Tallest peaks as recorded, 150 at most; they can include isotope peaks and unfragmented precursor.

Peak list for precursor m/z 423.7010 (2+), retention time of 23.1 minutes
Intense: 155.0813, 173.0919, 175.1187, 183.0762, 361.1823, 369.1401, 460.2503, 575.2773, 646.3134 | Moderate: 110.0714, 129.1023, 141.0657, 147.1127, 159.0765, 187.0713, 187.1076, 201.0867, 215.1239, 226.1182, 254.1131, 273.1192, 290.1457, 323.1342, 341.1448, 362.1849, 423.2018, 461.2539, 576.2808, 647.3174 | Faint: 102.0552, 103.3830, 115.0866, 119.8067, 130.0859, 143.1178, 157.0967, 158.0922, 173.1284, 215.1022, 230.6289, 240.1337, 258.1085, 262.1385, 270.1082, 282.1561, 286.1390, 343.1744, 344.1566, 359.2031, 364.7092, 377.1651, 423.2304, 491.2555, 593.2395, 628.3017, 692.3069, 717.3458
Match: EAADVADR (0.99)
Mods: none | Theoretical neutral mass: 845.3879 Da | Explained intensity: 77% | Bond coverage: 7 of 7 | Observed mass: 845.387 Da | Order taken from the database: none
Annotated peaks:
- a1, 102.0552
- y1-NH3, 158.0922
- int(AD-CO), 159.0765
- a2, 173.0919
- y1, 175.1187
- b2-H2O, 183.0762
- int(AD), 187.0713
- int(DV-CO), 187.1076
- b2, 201.0867
- int(DV), 215.1022
- y4 2+, 230.6289
- b3-H2O, 254.1131
- int(AAD), 258.1085
- y2-NH3, 273.1192
- int(ADV), 286.1390
- y2, 290.1457
- y3-H2O, 343.1744
- y3-NH3, 344.1566
- y3, 361.1823
- y3 13C, 362.1849
- b4-H2O, 369.1401
- y4, 460.2503
- y4 13C, 461.2539
- y5, 575.2773
- y5 13C, 576.2808
- y6-H2O, 628.3017
- y6, 646.3134
- y6 13C, 647.3174
- y7, 717.3458

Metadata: Proteolysis was carried out with trypsin. The data come from Q Exactive HF.